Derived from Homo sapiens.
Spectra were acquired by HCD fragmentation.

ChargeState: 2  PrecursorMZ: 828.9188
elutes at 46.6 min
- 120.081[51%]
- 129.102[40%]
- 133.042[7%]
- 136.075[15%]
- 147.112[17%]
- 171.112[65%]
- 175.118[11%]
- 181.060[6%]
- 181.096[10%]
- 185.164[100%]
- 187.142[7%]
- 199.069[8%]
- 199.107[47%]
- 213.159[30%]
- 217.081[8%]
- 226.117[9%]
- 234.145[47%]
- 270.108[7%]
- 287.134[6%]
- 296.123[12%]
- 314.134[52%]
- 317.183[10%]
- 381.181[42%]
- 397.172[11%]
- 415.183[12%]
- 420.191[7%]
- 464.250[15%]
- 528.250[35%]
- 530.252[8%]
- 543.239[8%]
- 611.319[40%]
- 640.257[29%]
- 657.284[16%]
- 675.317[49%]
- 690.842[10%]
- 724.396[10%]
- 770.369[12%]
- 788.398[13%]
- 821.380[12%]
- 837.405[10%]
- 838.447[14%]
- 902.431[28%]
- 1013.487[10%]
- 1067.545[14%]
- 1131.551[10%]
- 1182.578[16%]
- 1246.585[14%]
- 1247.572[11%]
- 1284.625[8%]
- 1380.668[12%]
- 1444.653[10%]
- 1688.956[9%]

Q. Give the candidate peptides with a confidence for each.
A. IVPTDTQNIFFM[+15.9949]SK
Probability: 99%

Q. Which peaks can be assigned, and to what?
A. 185.164 [a2], 171.112 [internal PT-CO], 314.134 [internal PTD], 120.081 [immonium F], 675.317 [y5], 234.145 [y2], 199.107 [internal PT], 381.181 [y3], 129.102 [y1-H2O], 611.319 [y5-CH4SO], 528.250 [y4], 213.159 [b2], 902.431 [y7], 147.112 [y1], 657.284 [internal PTDTQN], 1182.578 [y10-CH4SO], 464.250 [y4-CH4SO], 1067.545 [y9-CH4SO], 1246.585 [y10], 838.447 [y7-CH4SO], 788.398 [y6], 296.123 [internal PTD-H2O], 415.183 [internal PTDT], 181.096 [internal PT-H2O], 1131.551 [y9], 1013.487 [y8-NH3], 1444.653 [y12], 317.183 [y3-CH4SO], 543.239 [internal PTDTQ], 217.081 [internal TD], 199.069 [internal TD-H2O]

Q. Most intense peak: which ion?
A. That's a2 at m/z 185.164, in other words the first 2 residues (IV), charge 1+, minus CO.

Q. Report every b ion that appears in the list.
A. b2.

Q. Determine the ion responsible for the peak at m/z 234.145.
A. m/z 234.145 is identified as y2, representing the last 2 residues (SK), charge 1+.